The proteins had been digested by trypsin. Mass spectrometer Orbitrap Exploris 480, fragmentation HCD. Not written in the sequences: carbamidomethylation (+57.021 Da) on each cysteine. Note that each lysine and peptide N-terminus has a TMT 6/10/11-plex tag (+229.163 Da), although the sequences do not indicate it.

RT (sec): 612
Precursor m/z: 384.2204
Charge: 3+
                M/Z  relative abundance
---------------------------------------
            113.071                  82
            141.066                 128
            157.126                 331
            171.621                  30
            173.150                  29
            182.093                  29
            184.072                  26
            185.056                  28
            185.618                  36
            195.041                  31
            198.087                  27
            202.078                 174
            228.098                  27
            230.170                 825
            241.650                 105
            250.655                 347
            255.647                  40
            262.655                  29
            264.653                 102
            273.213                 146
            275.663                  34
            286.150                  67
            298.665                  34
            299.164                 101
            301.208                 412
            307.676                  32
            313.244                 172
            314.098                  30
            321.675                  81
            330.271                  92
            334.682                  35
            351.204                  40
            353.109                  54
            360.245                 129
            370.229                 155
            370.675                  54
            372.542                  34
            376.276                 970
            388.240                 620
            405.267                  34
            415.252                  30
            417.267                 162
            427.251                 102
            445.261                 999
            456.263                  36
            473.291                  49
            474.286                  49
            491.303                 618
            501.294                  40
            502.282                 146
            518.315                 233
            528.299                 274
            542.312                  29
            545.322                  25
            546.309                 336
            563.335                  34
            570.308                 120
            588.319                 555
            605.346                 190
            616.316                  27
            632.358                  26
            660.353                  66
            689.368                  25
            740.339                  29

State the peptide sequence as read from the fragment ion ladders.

Charge 3+ and m/z 384.2204 put the neutral mass of the precursor at 1149.639 Da.

Stepping through the y ions from the C-terminus, beginning from water plus a proton (19.018):
y1 376.276: +357.258 = K(+229.16)
y2 491.303: +115.027 = D
y3 605.346: +114.043 = N
From: last y ion; to: whole peptide (MH+); difference: 545.30 = perhaps C(+57.02) + R, after taking off the terminal +229.16 (order unknown)

Stepping through the b ions from the N-terminus, beginning from a proton (1.007):
b1 301.208: +300.201 = A with the terminal +229.16
b2 388.240: +87.032 = S
b3 445.261: +57.021 = G
b4 546.309: +101.048 = T
b5 660.353: +114.044 = N
Delta (MH+ - H2O - last b): 472.28 = perhaps D + K(+229.16) (order unknown)

Match = ASGTNDK, mass (calc.) = 1149.640 Da.

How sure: 0.98
Peaks accounted for: 376.276 (y1) | 491.303 (y2) | 605.346 (y3) | 301.208 (b1) | 388.240 (b2) | 445.261 (b3) | 546.309 (b4) | 660.353 (b5) | 473.291 (y2-H2O) | 588.319 (y3-NH3) | 689.368 (y4-NH3) | 370.229 (b2-H2O) | 427.251 (b3-H2O) | 528.299 (b4-H2O) | 273.213 (a1) | 360.245 (a2) | 417.267 (a3) | 518.315 (a4) | 632.358 (a5) | 230.170 (intact tag)